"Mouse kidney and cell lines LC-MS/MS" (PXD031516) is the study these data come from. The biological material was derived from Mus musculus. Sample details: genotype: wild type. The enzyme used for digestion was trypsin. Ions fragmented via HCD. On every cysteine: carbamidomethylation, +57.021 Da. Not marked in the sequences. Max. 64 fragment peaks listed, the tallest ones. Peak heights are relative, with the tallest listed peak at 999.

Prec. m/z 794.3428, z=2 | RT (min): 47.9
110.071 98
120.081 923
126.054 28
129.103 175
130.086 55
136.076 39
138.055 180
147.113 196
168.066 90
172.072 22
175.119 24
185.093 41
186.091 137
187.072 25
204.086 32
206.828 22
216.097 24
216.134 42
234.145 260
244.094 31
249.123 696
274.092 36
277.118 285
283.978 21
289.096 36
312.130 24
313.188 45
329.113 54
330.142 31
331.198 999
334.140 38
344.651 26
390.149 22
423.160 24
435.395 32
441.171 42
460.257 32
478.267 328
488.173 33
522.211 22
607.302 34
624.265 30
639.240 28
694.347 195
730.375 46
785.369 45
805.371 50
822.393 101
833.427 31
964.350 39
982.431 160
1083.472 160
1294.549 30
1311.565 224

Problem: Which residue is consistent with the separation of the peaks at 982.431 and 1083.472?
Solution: The gap equals 101.041 and corresponds to threonine (T), which has a residue mass of 101.048.

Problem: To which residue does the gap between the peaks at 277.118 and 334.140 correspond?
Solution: The separation is 57.022, consistent with glycine (G) at residue mass 57.021.

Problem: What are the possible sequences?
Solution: FEGGNTCQSEFPSK 99%

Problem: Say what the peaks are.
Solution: 147.113 y1, 234.145 y2, 331.198 y3, 478.267 y4, 694.347 y6, 822.393 y7, 982.431 y8, 1083.472 y9, 1311.565 y12, 277.118 b2, 334.140 b3, 129.103 y1-H2O, 130.086 y1-NH3, 216.134 y2-H2O, 313.188 y3-H2O, 460.257 y4-H2O, 805.371 y7-NH3, 1294.549 y12-NH3, 488.173 b5-NH3, 964.350 b9-NH3, 249.123 a2, 172.072 int. GN, 185.093 int. PS, 187.072 int. EG, 216.097 int. NT, 244.094 int. EGG, 289.096 int. CQ, 330.142 int. GGNT, 120.081 immonium F

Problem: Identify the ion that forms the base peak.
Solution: You are looking at y3 at m/z 331.198, which corresponds to the last 3 residues (PSK), charge 1+.

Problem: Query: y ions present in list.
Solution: y1, y2, y3, y4, y6, y7, y8, y9 and y12.

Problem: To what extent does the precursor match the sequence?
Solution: The deviation from the calculated m/z of 794.3408 is +2.5 ppm.

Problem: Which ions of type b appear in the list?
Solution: b2 and b3.